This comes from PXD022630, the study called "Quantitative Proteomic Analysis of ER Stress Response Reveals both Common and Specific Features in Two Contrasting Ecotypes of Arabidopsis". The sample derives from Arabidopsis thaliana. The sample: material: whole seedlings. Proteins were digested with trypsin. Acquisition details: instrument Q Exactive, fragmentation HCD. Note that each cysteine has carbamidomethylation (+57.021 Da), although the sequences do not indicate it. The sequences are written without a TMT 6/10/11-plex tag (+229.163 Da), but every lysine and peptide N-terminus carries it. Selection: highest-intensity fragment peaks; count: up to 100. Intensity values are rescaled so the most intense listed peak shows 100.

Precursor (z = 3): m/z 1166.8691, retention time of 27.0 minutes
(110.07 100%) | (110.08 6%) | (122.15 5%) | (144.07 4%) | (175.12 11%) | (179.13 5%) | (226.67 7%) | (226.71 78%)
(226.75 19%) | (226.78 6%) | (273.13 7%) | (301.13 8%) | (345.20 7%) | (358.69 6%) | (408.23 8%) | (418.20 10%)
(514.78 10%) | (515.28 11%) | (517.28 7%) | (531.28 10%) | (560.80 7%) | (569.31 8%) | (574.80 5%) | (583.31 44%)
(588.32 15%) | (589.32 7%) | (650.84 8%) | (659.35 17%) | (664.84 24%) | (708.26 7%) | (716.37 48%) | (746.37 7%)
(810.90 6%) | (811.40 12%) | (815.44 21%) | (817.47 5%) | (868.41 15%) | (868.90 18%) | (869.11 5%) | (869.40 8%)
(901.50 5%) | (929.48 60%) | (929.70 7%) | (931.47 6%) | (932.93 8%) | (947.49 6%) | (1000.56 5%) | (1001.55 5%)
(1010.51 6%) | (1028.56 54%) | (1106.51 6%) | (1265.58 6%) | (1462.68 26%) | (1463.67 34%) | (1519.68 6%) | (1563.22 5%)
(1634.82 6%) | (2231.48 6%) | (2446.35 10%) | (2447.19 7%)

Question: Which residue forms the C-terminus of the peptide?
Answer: Arginine, written R.

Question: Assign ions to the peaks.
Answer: y1 (175.12), y4 (418.20), y5 (531.28), y10 (1106.51), y14 (1462.68), b1 (345.20), b3 (517.28), b4 (588.32), b5 (659.35), b6 (716.37), b7 (815.44), b8 (929.48), b9 (1028.56), b10(2+) (583.31), b11(2+) (664.84), b12(2+) (746.37), b13(2+) (810.90), b14(2+) (868.41), b15(2+) (932.93), b10-17(2+) (574.80), a8 (901.50), a9 (1000.56), internal HY-28 (273.13), internal HY (301.13), H immonium (110.07), b4 iso1 (589.32), b14(2+) iso1 (868.90), b14(2+) iso2 (869.40), a9 iso1 (1001.55), y14 iso1 (1463.67)

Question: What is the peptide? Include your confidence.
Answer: DATAAGVNVHYYEDEATPTGTCGVCVLGGER
ID confidence: secure, 99%

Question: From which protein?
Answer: Adenosine kinase (AXX17_At3g09490, A0A178VJX9), residues 102 to 132.

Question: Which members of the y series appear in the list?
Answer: y1, y4, y5, y10 and y14.

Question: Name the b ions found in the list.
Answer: b1, b3, b4, b5, b6, b7, b8, b9, b10, b11, b12, b13, b14 and b15.